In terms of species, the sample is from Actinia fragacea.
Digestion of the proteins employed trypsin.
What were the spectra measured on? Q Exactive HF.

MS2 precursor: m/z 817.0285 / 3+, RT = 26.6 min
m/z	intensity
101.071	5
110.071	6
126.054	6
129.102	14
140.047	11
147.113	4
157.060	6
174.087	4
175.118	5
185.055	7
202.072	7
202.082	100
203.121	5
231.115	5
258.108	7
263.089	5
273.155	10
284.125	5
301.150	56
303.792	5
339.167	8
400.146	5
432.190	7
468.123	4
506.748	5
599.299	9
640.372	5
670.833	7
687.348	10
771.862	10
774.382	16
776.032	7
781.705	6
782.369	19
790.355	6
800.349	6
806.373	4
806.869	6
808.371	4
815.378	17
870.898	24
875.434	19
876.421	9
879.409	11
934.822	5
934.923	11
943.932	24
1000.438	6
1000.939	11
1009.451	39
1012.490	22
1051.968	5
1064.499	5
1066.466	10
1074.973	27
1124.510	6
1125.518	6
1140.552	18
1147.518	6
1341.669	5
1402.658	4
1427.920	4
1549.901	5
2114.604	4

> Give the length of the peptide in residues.
22 residues long.

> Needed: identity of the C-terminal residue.
Arginine, R.

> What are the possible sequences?
1. SNVMMEQSSDSLQHTSAQNQAR, 0.90

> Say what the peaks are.
101.071 = Imm-Q, 110.071 = Imm-H, 174.087 = a2, 175.118 = y1, 185.055 = b2-NH3, 202.082 = b2, 203.121 = int VM-CO, 231.115 = int VM, 258.108 = int EQ, 263.089 = int MM, 273.155 = a3, 284.125 = b3-NH3, 301.150 = b3, 432.190 = b4, 506.748 = y9^2, 670.833 = y12^2, 687.348 = y6, 771.862 = y14^2, 774.382 = y7, 806.373 = y15-H2O^2, 806.869 = y15-NH3^2, 815.378 = y15^2, 870.898 = y16-NH3^2, 875.434 = y8, 879.409 = y16^2, 934.923 = y17-H2O^2, 943.932 = y17^2, 1000.438 = y18-H2O^2, 1000.939 = y18-NH3^2, 1009.451 = y18^2, 1012.490 = y9, 1066.466 = y19-NH3^2, 1074.973 = y19^2, 1124.510 = y20^2, 1140.552 = y10

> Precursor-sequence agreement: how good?
Since the calculated m/z is 817.0325, the error works out to -4.9 ppm.

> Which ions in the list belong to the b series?
b2, b3 and b4.

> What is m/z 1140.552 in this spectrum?
The peak at m/z 1140.552 is y10: the last 10 residues (QHTSAQNQAR), charge 1+.

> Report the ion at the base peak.
The peak at m/z 202.082 is assigned to b2, which represents the first 2 residues (SN), charge 1+.